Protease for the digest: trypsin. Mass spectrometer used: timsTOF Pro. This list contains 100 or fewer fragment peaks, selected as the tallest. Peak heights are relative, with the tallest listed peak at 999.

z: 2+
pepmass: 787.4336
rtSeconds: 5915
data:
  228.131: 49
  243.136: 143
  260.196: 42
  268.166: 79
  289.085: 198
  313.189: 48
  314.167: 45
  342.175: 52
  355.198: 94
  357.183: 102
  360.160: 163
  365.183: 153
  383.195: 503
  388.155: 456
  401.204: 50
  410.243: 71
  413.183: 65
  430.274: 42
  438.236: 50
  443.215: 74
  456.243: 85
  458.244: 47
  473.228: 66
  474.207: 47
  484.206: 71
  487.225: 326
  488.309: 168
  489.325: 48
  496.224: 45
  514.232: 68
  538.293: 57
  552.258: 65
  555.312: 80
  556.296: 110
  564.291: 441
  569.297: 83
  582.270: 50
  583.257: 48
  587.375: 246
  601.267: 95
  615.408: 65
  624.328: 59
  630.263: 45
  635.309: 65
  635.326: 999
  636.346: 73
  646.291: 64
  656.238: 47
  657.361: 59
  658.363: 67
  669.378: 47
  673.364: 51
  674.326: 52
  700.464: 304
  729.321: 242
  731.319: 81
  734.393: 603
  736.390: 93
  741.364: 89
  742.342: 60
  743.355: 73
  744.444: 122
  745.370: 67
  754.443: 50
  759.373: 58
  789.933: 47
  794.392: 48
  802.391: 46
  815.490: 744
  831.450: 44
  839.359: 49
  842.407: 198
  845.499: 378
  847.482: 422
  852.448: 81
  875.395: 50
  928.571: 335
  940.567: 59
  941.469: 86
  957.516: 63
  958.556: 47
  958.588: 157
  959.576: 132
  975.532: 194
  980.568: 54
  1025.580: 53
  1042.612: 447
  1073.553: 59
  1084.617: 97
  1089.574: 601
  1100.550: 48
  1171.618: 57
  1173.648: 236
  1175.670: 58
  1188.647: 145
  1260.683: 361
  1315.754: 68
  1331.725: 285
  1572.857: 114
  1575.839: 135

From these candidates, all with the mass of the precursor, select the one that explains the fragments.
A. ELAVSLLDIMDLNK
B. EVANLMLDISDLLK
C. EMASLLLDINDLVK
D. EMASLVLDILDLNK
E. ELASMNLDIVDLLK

Candidate E: ELASMNLDIVDLLK. b and y ions matched: 4 for A, 3 for B, 2 for C, 1 for D and 15 for E.

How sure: 99%
Explained peaks: 260.20 (y2+ +LK), 488.31 (y4+ +DL), 587.38 (y5+ +V), 700.46 (y6+ +I), 815.49 (y7+ +D), 928.57 (y8+ +L), 1042.61 (y9+ +N), 1173.65 (y10+ +M), 1260.68 (y11+ +S), 1331.73 (y12+ +A), 243.14 (b2+ +EL), 314.17 (b3+ +A), 401.20 (b4+ +S), 646.29 (b6+ +MN), 759.37 (b7+ +L), 1025.58 (y9-NH3+), 657.36 (y12-H2O++), 383.20 (b4-H2O+), 514.23 (b5-H2O+), 741.36 (b7-H2O+), 742.34 (b7-NH3+), 443.22 (int(DIVD)), 456.24 (int(NLDI))